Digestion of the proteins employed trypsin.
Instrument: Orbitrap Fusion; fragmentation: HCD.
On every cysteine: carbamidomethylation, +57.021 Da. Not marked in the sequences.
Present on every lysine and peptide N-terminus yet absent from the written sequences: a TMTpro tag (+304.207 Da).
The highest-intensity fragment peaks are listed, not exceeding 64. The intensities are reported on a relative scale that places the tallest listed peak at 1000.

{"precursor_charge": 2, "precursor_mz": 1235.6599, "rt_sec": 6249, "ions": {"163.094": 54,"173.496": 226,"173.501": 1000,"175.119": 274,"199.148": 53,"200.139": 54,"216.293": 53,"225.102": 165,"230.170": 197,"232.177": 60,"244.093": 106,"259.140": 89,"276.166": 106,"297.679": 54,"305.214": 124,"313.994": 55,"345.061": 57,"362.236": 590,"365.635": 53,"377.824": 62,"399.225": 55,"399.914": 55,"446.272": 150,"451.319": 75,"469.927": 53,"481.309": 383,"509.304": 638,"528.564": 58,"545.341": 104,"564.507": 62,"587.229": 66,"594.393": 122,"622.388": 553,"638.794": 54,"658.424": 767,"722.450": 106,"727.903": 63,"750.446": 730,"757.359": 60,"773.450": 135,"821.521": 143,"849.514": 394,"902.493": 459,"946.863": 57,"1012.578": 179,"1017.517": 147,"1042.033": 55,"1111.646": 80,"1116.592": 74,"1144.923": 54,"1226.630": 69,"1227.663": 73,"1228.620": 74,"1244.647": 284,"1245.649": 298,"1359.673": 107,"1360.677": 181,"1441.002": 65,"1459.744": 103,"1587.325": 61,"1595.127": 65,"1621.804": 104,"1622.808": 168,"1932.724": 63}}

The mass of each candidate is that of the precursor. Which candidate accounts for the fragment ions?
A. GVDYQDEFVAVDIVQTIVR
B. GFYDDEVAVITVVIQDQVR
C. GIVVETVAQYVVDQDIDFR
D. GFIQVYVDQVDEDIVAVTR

Candidate D, GFIQVYVDQVDEDIVAVTR.

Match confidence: high, 99%
Fragment assignments: y1 (175.119) | y2 (276.166) | y4 (446.272) | y5 (545.341) | y6 (658.424) | y7 (773.450) | y8 (902.493) | y9 (1017.517) | y10 (1116.592) | y11 (1244.647) | y12 (1359.673) | y14 (1621.804) | b1 (362.236) | b2 (509.304) | b3 (622.388) | b4 (750.446) | b5 (849.514) | b6 (1012.578) | b7 (1111.646) | y2-NH3 (259.140) | y11-H2O (1226.630) | a2 (481.309) | a3 (594.393) | a4 (722.450) | a5 (821.521) | internal-DQ (244.093) | internal-DIVA (399.225) | whole tag (305.214) | y11 M+1 (1245.649) | y14 M+1 (1622.808)